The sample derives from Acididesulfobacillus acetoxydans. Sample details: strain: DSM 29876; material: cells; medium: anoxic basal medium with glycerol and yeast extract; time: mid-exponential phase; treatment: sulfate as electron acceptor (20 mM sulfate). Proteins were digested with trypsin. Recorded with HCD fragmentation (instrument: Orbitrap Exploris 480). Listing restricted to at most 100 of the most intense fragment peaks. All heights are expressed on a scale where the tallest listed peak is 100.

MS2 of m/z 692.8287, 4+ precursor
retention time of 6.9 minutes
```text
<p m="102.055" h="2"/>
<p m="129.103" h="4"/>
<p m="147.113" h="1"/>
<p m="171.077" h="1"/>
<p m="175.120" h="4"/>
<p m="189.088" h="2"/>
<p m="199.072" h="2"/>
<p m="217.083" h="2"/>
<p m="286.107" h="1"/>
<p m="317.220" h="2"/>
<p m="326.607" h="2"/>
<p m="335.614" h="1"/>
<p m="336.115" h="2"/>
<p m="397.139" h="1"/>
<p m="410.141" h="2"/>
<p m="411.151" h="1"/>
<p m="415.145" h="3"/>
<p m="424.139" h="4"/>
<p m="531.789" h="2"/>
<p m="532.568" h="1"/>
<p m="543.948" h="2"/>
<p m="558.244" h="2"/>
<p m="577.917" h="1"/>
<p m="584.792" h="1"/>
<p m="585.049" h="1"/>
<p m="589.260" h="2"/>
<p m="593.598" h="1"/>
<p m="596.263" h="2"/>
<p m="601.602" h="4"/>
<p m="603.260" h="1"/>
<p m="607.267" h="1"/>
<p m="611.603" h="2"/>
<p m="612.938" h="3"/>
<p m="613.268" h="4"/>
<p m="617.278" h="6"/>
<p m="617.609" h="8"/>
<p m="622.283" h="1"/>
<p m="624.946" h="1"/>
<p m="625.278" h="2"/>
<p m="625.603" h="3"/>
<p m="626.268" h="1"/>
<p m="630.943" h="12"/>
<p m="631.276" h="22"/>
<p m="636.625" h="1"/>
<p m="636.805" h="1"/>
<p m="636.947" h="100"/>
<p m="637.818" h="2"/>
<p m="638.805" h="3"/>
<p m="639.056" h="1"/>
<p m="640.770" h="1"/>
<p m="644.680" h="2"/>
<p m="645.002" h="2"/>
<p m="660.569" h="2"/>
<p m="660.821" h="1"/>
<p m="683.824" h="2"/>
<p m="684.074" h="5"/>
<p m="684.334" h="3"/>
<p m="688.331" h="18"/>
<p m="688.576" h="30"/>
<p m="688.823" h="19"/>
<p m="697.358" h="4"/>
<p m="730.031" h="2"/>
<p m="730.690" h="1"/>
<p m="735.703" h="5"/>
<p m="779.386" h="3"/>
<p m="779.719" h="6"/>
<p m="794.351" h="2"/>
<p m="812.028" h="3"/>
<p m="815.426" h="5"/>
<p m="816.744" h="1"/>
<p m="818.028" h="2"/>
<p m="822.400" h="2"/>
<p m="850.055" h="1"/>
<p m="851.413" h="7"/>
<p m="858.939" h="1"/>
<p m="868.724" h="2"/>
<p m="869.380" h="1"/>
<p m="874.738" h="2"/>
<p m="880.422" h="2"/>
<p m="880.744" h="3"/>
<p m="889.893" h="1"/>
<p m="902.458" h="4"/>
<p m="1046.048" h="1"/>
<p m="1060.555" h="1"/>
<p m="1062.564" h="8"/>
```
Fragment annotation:
- 147.113: y_1 +K
- 317.220: y_3 +LG
- 815.426: y_16^2+
- 543.948: y_16^3+
- 858.939: y_17^2+ +S
- 902.458: y_18^2+ +S
- 644.680: y_19^3+ +K
- 697.358: y_21^3+ +GT
- 735.703: y_22^3+ +D
- 779.386: y_23^3+ +M
- 822.400: y_24^3+ +E
- 851.413: y_25^3+ +S
- 638.805: y_25^4+
- 880.422: y_26^3+ +S
- 660.569: y_26^4+
- 217.083: b_2 +ES
- 818.028: b_24^3+
- 874.738: b_26^3+ +LG
- 129.103: y_1-H2O
- 199.072: b_2-H2O
- 286.107: b_3-H2O
- 415.145: b_4-H2O
- 102.055: a_1
- 189.088: a_2
- 688.331: precursor-H2O^4+
- 688.576: precursor-NH3^4+
- 639.056: y_25^4+ iso1
- 660.821: y_26^4+ iso1
- 688.823: precursor-NH3^4+ iso1
- 779.719: y_23^3+ iso1
Match: ESSEMDGTKSSPAGTRETAGSRNDLGK (prob. 0.90)
Modifications: none
Calculated monoisotopic mass: 2767.2679 Da
Share of listed intensity explained: 36%
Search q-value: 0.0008
Protein match: UPF0251 protein DEACI_1024 (DEACI_1024, A0A8S0WWQ1)
Taxon: Acididesulfobacillus acetoxydans